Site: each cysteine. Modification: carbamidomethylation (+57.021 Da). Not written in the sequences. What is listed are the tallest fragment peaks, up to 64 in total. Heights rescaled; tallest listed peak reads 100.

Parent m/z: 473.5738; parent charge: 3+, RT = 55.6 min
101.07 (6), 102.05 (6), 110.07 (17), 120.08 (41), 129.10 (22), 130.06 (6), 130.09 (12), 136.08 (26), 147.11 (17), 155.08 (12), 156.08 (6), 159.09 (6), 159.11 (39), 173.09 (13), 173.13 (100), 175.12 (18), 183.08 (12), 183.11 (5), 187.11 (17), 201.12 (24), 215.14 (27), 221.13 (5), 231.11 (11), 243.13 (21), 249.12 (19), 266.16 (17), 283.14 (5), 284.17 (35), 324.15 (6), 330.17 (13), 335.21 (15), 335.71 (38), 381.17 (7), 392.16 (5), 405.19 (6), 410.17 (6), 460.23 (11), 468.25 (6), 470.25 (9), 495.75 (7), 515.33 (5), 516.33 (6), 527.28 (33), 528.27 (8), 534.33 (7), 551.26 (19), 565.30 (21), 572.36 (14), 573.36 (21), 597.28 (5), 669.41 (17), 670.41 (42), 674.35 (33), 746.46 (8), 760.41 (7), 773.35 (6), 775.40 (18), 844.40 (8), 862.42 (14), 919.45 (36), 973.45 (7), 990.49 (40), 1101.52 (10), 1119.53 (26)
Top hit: VSIEAGSTFGWHK
Reliability: 0.99
Modified residues: none
Calculated monoisotopic mass: 1417.6990 Da
Precursor error: +0.4 ppm
Bonds covered: 11 of 12
Source protein: transketolase (KIW84_066448, A0A9D4WI64)
Protein positions: 682-694
Species: Pisum sativum
Observed mass: 1417.700 Da
Residues whose order the peaks leave open: V1-S2
Fragment ions:
* 102.05 = imm(E)
* 110.07 = imm(H)
* 120.08 = imm(F)
* 129.10 = y1-H2O
* 130.09 = y1-NH3
* 147.11 = y1
* 159.09 = imm(W)
* 159.11 = a2
* 173.13 = internal SI-CO
* 183.11 = internal SI-H2O
* 187.11 = b2
* 201.12 = internal SI
* 215.14 = internal IE-CO
* 221.13 = internal TF-CO
* 231.11 = internal TF-H2O
* 243.13 = internal IE
* 249.12 = internal TF
* 266.16 = y2-H2O
* 284.17 = y2
* 324.15 = internal WH
* 330.17 = internal SIE
* 381.17 = internal GWH
* 460.23 = y8(2+)
* 470.25 = y3
* 495.75 = y9(2+)
* 527.28 = y4
* 551.26 = y10-H2O(2+)
* 674.35 = y5
* 775.40 = y6
* 862.42 = y7
* 919.45 = y8
* 973.45 = y9-NH3
* 990.49 = y9
* 1101.52 = y10-H2O
* 1119.53 = y10

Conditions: The analysed material came from Lathyrus oleraceus. Conditions of this sample: material: chloroplast membrane fraction; extract: sucrose gradient membrane fraction, in-gel tryptic digest. The digestion used trypsin. Recorded on Orbitrap Eclipse.